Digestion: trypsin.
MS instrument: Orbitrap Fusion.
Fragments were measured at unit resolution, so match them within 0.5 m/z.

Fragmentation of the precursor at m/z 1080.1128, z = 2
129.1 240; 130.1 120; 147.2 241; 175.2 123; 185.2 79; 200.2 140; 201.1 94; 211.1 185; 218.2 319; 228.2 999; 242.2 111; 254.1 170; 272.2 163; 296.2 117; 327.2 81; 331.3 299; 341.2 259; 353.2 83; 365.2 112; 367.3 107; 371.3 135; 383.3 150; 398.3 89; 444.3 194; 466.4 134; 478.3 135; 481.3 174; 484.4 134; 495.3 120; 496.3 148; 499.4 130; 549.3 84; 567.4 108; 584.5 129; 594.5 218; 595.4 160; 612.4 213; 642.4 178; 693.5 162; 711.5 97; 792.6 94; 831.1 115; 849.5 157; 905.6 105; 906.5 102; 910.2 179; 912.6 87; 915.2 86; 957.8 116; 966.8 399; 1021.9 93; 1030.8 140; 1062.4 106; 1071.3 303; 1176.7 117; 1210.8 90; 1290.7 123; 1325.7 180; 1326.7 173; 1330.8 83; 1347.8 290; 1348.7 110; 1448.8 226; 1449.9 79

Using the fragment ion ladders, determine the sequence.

Precursor m/z 1080.1128, charge 2+, neutral mass 2158.211 Da.

y ladder, starting at 19.018 for water plus a proton, read from the C-terminus:
y1 147.2: +128.2 = K/Q
y2 218.2: +71.0 = A
y3 331.3: +113.1 = L/I
y4 444.3: +113.0 = L/I
y6 642.4: +198.1 = a gap consistent with P + T, or V + V
y8 912.6: +270.2 = a gap consistent with N + R
y10 1176.7: +264.1 = a gap consistent with T + Y
y11 1290.7: +114.0 = N
y12 1347.8: +57.1 = G
y13 1448.8: +101.0 = T
Difference between MH+ and the last y ion: 710.4 = an unassigned stretch

The b-ion series, read from the N-terminus, with a start of 1.007 (one proton):
b2 228.2: +227.2 = a gap consistent with A + R, or K/Q + V, or L/I + N
b3 341.2: +113.0 = L/I
b4 398.3: +57.1 = G
b5 499.4: +101.1 = T
b6 612.4: +113.0 = L/I
b7 711.5: +99.1 = V

So far the sequence reads <227.2>LGTLVTGN<264.1><270.2><198.1>LLA(K/Q), with masses in place of the unread parts. Any L could be I.

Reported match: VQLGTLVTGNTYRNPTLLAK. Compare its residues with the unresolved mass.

227.2 = VQ (calculated 227.127)
264.1 = TY (calculated 264.111)
270.2 = RN (calculated 270.144)
198.1 = PT (calculated 198.100)
Calculated mass 2158.211 Da; observed 2158.211 Da.

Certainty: confident
Fragment ions: 147.2 y1, 218.2 y2, 331.3 y3, 444.3 y4, 642.4 y6, 912.6 y8, 1176.7 y10, 1290.7 y11, 1347.8 y12, 1448.8 y13, 831.1 y15^2, 910.2 y17^2, 966.8 y18^2, 1030.8 y19^2, 228.2 b2, 341.2 b3, 398.3 b4, 499.4 b5, 612.4 b6, 711.5 b7, 915.2 b17^2, 129.1 y1-H2O, 1330.8 y12-NH3, 211.1 b2-NH3, 481.3 b5-H2O, 594.5 b6-H2O, 693.5 b7-H2O, 584.5 a6, 200.2 a2 or y2-H2O, 1071.3 parent-H2O^2, 1348.7 y12 13C, 1449.9 y13 13C